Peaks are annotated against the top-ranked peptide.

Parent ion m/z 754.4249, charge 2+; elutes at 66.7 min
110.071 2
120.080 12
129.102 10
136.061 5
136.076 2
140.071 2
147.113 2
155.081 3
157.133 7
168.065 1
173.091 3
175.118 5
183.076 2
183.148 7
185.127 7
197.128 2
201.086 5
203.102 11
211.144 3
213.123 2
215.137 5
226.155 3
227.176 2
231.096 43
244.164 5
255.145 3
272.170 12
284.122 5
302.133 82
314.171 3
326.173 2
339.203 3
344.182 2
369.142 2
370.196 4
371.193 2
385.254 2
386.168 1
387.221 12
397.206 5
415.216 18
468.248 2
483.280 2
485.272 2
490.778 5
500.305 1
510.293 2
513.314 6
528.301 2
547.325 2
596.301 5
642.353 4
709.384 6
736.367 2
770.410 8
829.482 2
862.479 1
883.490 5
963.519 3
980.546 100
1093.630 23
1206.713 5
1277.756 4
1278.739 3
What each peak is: 980.55 = y8, 302.13 = b3, 231.10 = b2, 1093.63 = y9, 415.22 = b4, 272.17 = y2, 387.22 = a4, 203.10 = a2, 770.41 = y6, 183.15 = internal LP-CO, 185.13 = internal AI, 157.13 = internal AI-CO, 709.38 = internal PIQEQI, 513.31 = y4, 1206.71 = y10, 490.78 = y8(2+), 397.21 = b4-H2O, 596.30 = internal PIQEQ, 284.12 = b3-H2O, 883.49 = y7, 175.12 = y1, 201.09 = internal EA, 1277.76 = y11, 642.35 = y5, 173.09 = internal EA-CO, 211.14 = internal LP, 339.20 = internal PIQ, 255.15 = y2-NH3, 963.52 = y8-NH3, 314.17 = internal EAI, 547.33 = y9(2+), 510.29 = b5-H2O, 371.19 = internal IQE, 385.25 = y3, 183.08 = internal EA-H2O, 227.18 = internal IL, 528.30 = b5, 386.17 = internal QEQ, 500.31 = a5
First choice: TEAILPIQEQIPR
P(correct): 0.99
Mods: none
Monoisotopic mass: 1506.8406 Da
Protein: Transcription termination/antitermination protein NusA (nusA, A0A0K2GIS2)
Residues: 157-169
Species: Nitrospira moscoviensis
Order taken from the database: T1-E2

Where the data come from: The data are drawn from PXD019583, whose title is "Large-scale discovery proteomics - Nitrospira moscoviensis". The specimen is from Nitrospira moscoviensis. Experimental condition: run type: fraction series; strain: M-1; genome: NZ_CP011801.1; material: cells; medium: NOB mineral salts medium with nitrite; setting: membrane bioreactor, steady state; extract: soluble protein fraction, high pH reversed-phase fractionated; fraction: high pH fraction 4. Proteins were digested with trypsin. These spectra were measured on Q Exactive.